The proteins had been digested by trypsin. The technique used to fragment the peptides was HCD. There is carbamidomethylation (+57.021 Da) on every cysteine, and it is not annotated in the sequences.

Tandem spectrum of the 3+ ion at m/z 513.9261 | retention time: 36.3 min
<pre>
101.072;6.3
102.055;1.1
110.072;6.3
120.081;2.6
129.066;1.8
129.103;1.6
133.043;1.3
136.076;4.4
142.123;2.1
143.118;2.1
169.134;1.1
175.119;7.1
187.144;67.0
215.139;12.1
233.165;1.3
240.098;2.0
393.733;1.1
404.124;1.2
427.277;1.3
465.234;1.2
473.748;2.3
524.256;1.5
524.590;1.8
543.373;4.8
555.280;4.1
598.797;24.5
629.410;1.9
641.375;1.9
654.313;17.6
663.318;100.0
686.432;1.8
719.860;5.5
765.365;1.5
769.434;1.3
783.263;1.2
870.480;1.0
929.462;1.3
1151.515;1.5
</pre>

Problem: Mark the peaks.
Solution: y1 +R = 175.12 | y4 +VLR = 543.37 | y6^2+ +QD = 393.73 | y7^2+ +C = 473.75 | y8^2+ +Y = 555.28 | y9^2+ +S = 598.80 | y10^2+ +E = 663.32 | y11^2+ +I = 719.86 | b2 +TI = 215.14 | y3-NH3 = 427.28 | y5-NH3 = 641.38 | y6-NH3 = 769.43 | y7-NH3 = 929.46 | y7-NH3^2+ = 465.23 | y10-H2O^2+ = 654.31 | a2 = 187.14 | int. CQD = 404.12 | Q immonium = 101.07 | E immonium = 102.06 | C(cam) immonium = 133.04 | Y immonium = 136.08

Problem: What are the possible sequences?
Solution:
#1 TIESYCQDVLRR: 99%

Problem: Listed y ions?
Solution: y1, y4, y6, y7, y8, y9, y10 and y11.

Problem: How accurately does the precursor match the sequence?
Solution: Theoretical m/z = 513.9243, thus error = +3.5 ppm.

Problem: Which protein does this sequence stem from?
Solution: Guanine nucleotide-binding protein-like 3-like protein (GNL3L, Q9NVN8), residues 84 to 95.

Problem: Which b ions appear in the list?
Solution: b2.